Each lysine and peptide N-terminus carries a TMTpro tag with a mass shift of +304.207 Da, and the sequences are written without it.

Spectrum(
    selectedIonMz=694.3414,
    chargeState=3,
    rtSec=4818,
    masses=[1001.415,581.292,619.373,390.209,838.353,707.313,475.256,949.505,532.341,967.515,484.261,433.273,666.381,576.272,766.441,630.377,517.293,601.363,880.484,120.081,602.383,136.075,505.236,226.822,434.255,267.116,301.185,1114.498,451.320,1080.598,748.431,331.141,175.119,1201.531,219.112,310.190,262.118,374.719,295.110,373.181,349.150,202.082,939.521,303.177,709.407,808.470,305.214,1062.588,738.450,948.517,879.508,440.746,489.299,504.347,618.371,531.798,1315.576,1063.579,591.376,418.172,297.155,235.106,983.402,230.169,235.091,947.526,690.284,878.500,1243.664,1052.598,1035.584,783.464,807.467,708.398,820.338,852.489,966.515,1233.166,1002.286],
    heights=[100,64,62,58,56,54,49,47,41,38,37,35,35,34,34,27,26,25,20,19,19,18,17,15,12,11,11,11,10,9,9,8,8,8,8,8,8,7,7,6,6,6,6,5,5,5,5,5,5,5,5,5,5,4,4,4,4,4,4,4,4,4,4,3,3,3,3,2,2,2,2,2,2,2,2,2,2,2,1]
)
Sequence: QVSFNSIYMMADSGAR
Confidence: 99%
Could also be: none in contention
Precursor error: -0.9 ppm
Share of listed intensity explained: 67%
Backbone bonds with an ion: 14 of 15
Measured neutral mass: 2080.002 Da
Order taken from the database: G14-A15
Ions assigned:
1001.415: y9
619.373: b3
390.209: y4
838.353: y8
707.313: y7
949.505: b6-H2O
532.341: b2
967.515: b6
433.273: b1
576.272: y6
766.441: b4
601.363: b3-H2O
880.484: b5
120.081: imm(F)
136.075: imm(Y)
505.236: y5
267.116: internal YM-CO
1114.498: y10
1080.598: b7
748.431: b4-H2O
331.141: internal SFN-H2O
175.119: y1
1201.531: y11
262.118: internal FN
295.110: internal YM
373.181: y4-NH3
349.150: internal SFN
202.082: internal NS
939.521: a6
303.177: y3
305.214: intact tag
1062.588: b7-H2O
738.450: a4
504.347: a2
1315.576: y12
1063.579: b7-NH3
591.376: a3
235.106: internal SF
983.402: y9-H2O
690.284: y7-NH3
1243.664: b8
1052.598: a7
820.338: y8-H2O
852.489: a5

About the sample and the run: The protein sample was treated with trypsin for digestion. The measurements were made on Orbitrap Fusion Lumos.